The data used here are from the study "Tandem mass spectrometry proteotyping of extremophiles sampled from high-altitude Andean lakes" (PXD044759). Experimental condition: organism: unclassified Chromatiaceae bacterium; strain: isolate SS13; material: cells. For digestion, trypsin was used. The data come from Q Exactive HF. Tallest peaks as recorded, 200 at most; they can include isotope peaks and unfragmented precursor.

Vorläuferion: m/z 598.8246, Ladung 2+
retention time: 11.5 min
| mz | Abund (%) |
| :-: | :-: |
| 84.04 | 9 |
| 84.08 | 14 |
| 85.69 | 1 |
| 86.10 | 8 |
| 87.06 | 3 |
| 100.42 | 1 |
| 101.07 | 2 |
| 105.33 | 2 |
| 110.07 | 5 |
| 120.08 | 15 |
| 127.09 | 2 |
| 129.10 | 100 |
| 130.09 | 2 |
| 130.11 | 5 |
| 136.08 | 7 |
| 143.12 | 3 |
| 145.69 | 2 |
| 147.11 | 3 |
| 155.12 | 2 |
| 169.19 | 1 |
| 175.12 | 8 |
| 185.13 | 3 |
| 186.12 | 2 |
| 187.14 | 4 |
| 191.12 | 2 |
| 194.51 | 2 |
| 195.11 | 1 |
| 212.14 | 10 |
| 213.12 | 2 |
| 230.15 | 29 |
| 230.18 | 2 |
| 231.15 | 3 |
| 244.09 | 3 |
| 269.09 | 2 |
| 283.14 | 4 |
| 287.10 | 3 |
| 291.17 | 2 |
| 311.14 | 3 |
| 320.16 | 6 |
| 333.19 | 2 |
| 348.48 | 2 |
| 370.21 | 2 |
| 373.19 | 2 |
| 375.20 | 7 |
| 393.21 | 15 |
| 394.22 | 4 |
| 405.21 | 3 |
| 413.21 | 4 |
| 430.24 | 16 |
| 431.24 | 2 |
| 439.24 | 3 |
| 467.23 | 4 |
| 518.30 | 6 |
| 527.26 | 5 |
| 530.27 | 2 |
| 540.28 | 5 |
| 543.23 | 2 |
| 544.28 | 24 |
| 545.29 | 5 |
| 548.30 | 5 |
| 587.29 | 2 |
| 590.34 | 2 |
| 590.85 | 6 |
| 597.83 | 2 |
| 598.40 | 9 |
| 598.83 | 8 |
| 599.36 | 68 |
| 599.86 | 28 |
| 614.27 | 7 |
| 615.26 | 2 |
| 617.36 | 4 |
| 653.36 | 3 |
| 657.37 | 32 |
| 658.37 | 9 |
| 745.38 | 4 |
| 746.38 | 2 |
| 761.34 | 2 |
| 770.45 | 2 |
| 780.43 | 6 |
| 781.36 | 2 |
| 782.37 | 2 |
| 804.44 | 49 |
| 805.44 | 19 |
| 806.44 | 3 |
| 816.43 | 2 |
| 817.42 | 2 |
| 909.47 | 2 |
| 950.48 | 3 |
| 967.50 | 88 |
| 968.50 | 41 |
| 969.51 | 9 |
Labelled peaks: y1 +R = 175.12 | y3 +TG = 333.19 | y4 +P = 430.24 | y5 +N = 544.28 | y6 +I = 657.37 | y7 +F = 804.44 | y8 +Y = 967.50 | y9(2+) +K = 548.30 | b2 +TK = 230.15 | b3 +Y = 393.21 | b4 +F = 540.28 | b5 +I = 653.36 | y4-NH3 = 413.21 | y5-NH3 = 527.26 | b2-H2O = 212.14 | b2-NH3 = 213.12 | b3-H2O = 375.20 | internal-YF-CO = 283.14 | internal-YF = 311.14 | internal-KYF = 439.24 | immonium K-NH3 = 84.08 | immonium L/I = 86.10 | immonium N = 87.06 | immonium F = 120.08 | immonium Y = 136.08 | b2 iso1 = 231.15 | b3 iso1 = 394.22 | y4 iso1 = 431.24 | y5 iso1 = 545.29 | y6 iso1 = 658.37 | y7 iso1 = 805.44 | y7 iso2 = 806.44 | y8 iso1 = 968.50 | y8 iso2 = 969.51
ID: TKYFINPTGR (99%)
Chemical formula: C55H85N15O15 | Share of listed intensity explained: 56% | Cleavages seen: 8 of 9 | Neutral mass: 1195.635 Da | Order not fixed by the main ion series: T8-G9